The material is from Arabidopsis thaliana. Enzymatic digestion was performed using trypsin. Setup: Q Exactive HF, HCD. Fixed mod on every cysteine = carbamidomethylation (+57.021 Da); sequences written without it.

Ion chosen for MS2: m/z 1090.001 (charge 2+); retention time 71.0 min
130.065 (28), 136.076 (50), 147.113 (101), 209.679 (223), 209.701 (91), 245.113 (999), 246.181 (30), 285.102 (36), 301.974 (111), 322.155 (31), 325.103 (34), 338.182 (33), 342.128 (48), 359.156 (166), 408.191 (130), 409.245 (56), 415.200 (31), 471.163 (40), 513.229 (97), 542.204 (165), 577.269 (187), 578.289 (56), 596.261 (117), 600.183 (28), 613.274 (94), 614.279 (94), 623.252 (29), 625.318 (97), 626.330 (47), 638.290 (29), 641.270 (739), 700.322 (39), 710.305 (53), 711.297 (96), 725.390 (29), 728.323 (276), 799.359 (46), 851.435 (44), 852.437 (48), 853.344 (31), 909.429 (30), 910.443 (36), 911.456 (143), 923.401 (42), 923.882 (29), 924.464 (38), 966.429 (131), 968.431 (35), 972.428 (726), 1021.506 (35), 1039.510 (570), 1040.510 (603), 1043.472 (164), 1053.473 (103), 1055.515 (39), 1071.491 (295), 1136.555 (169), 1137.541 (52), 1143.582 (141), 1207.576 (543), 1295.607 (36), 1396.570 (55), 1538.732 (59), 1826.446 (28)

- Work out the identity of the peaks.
  y2 = 245.113 | y3 = 359.156 | y9 = 972.428 | y10 = 1043.472 | y15 = 1538.732 | b2 = 285.102 | b3 = 342.128 | b4 = 471.163 | b5 = 542.204 | b6 = 641.270 | b8 = 853.344 | b9 = 966.429 | b12 = 1207.576 | b6-CH4SO = 577.269 | b6-H2O = 623.252 | b12-CH4SO = 1143.582 | a6 = 613.274 | int PGTQE = 513.229 | int PGTQET = 614.279

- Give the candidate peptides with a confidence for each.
  1) M[Oxidation]HGEAVPDLGLAPGTQETNPE 0.99

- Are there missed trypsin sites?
  None were missed.

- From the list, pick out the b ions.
  b2, b3, b4, b5, b6, b8, b9 and b12.